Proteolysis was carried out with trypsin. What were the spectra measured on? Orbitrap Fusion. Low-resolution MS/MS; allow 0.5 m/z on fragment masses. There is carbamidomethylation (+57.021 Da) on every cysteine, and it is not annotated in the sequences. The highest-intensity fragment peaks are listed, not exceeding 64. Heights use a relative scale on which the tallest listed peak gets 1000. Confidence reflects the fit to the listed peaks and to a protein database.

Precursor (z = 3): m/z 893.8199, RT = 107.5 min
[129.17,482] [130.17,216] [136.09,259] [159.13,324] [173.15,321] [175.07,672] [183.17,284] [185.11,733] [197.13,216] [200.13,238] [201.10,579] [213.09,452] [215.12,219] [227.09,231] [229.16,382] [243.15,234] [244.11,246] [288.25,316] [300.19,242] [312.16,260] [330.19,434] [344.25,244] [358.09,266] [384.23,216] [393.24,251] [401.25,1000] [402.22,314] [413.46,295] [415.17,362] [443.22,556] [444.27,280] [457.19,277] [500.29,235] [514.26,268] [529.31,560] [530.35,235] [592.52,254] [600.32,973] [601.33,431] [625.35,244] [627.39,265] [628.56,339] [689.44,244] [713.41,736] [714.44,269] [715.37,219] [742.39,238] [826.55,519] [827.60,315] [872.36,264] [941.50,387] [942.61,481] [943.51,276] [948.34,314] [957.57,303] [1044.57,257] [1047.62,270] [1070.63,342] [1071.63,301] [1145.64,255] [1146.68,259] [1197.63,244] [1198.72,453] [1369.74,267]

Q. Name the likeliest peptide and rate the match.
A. IVDDLAKIEAEIADLEDILAKPER, probability 99%

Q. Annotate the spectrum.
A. 401.25 y3, 600.32 y5, 713.41 y6, 185.11 a2, 175.07 y1, 201.10 y3++, 529.31 y4, 443.22 b4, 826.55 y7, 213.09 b2, 601.33 y5 isotope, 941.50 y8, 1070.63 y9, 827.60 y7 isotope, 402.22 y3 isotope, 714.44 y6 isotope, 1369.74 y12, 627.39 b6, 592.52 y10++, 1197.63 b11, 300.19 a3, 742.39 y13++, 530.35 y4 isotope, 384.23 y3-NH3

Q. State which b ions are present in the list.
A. b2, b4, b6 and b11.

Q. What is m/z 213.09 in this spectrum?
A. The ion b2 gives the peak at m/z 213.09; it corresponds to the first 2 residues (IV), charge 1+.

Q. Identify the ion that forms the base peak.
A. Peak m/z 401.25 -> y3: the last 3 residues (PER), charge 1+.

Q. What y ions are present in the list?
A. y1, y3, y4, y5, y6, y7, y8, y9, y10, y12 and y13.